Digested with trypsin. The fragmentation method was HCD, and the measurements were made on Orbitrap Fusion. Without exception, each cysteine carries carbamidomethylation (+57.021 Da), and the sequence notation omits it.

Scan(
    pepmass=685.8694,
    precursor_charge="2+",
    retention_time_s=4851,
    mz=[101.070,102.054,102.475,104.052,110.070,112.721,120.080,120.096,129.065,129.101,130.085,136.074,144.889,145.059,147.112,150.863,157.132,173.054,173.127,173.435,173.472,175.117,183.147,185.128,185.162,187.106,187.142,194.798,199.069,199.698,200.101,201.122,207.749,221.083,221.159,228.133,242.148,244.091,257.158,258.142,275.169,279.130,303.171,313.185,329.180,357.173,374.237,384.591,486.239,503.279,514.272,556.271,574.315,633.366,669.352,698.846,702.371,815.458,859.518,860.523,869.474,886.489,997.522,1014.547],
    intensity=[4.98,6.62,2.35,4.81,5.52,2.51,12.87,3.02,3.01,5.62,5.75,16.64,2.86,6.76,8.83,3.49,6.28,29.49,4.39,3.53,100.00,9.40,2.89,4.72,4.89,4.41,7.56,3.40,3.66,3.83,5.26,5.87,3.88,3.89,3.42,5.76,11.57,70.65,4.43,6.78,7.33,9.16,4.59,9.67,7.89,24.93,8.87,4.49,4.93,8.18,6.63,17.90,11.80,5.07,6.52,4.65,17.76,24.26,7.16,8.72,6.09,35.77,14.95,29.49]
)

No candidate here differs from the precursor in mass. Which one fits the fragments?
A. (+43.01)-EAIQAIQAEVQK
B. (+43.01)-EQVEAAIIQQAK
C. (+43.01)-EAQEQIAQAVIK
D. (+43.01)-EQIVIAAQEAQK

A, (+43.01)-EAIQAIQAEVQK. Series b and y, matched ions: 14 for A, 2 for B, 3 for C and 3 for D.

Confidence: very likely, 90%
Explained peaks: 244.09 = b2 | 886.49 = y8 | 173.05 = b1 | 1014.55 = y9 | 357.17 = b3 | 815.46 = y7 | 556.27 = b5 | 702.37 = y6 | 997.52 = y9-NH3 | 574.32 = y5 | 242.15 = int IQ | 313.19 = int AIQ | 374.24 = y3 | 147.11 = y1 | 503.28 = y4 | 329.18 = a3 | 275.17 = y2 | 258.14 = y2-NH3 | 145.06 = a1 | 102.05 = imm E | 669.35 = b6 | 157.13 = int AI-CO | 869.47 = y8-NH3 | 228.13 = int VQ | 130.09 = y1-NH3 | 129.10 = y1-H2O | 200.10 = int QA | 101.07 = imm Q | 185.13 = int AI | 257.16 = y2-H2O